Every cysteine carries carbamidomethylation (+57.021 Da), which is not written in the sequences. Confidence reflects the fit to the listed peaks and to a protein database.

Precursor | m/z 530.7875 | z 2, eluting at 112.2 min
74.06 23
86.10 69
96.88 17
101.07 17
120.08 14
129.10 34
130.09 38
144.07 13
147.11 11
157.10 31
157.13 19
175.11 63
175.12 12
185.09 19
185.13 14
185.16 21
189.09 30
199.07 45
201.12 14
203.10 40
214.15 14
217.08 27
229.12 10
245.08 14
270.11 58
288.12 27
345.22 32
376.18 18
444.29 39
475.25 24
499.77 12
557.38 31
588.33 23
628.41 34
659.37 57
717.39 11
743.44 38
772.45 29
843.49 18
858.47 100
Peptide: TTDDALVGLR
Probability correct: 99%
Calculated monoisotopic mass: 1059.5560 Da; Mass error: +4.2 ppm; Intensity explained: 52%; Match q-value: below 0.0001
Peak assignments: 175.12: y1 | 345.22: y3 | 444.29: y4 | 557.38: y5 | 628.41: y6 | 743.44: y7 | 858.47: y8 | 203.10: b2 | 185.09: b2-H2O | 74.06: a1 | 175.11: a2 | 129.10: int. VG-CO | 157.10: int. VG | 157.13: int. AL-CO | 185.13: int. AL | 86.10: imm(L/I)
Probable second peptide in the scan: DTALAIVNDK (2+, m/z 530.29): 147.11: y1 | 217.08: b2 | 288.12: b3 | 376.18: y3 | 475.25: y4 | 588.33: y5 | 659.37: y6 | 772.45: y7 | 843.49: y8

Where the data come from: Recorded for this sample: organism: Synechococcus; treatment: cyanophage infection. Protein digestion was performed with trypsin. Note that the data were acquired on Q Exactive with HCD fragmentation.